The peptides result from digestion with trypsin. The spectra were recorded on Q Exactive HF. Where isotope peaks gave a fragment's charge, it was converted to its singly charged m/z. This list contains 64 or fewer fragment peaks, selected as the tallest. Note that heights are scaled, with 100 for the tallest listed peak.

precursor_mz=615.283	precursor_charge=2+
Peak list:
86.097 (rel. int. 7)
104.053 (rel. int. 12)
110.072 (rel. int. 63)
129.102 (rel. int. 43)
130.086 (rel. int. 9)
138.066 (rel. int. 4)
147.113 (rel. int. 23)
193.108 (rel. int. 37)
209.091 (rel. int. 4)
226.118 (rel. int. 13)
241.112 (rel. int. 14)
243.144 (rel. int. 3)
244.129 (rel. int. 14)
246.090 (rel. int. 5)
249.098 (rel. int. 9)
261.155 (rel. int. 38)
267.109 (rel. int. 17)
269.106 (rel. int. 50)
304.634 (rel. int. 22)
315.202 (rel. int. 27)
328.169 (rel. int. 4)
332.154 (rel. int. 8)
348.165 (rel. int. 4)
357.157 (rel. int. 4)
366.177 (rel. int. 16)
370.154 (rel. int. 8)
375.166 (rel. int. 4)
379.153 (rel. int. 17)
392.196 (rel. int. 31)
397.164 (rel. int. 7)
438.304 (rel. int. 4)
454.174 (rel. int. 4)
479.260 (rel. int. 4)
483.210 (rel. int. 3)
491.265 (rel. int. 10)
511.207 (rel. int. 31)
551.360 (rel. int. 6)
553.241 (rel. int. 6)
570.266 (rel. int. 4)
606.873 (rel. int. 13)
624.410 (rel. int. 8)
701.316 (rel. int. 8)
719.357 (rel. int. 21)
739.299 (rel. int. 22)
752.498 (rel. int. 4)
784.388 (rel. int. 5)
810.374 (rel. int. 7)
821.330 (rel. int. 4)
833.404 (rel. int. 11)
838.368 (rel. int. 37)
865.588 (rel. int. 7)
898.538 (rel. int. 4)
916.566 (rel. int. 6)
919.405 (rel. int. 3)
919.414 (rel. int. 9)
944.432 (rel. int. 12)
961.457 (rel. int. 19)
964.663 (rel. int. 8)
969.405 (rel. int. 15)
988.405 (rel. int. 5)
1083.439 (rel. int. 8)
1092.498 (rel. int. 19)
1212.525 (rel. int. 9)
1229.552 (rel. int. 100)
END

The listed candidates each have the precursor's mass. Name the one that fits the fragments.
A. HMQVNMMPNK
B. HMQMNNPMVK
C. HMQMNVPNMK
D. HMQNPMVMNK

Result: D, HMQNPMVMNK.

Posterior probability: 99%
Ion assignments: imm. M at 104.053; imm. H at 110.072; y1-H2O at 129.102; y1-NH3 at 130.086; y1 at 147.113; a2 at 241.112; y2-H2O at 243.144; y2-NH3 at 244.129; internal-MN at 246.090; y2 at 261.155; b2 at 269.106; b5++ at 304.634; internal-PMV at 328.169; b6++ at 370.154; y3-NH3 at 375.166; b3-H2O at 379.153; y3 at 392.196; b3 at 397.164; a4 at 483.210; y4 at 491.265; b4 at 511.207; y6 at 719.357; b6 at 739.299; a7 at 810.374; y7 at 833.404; b7 at 838.368; y8-NH3 at 944.432; y8 at 961.457; b8 at 969.405; y9 at 1092.498; prec at 1229.552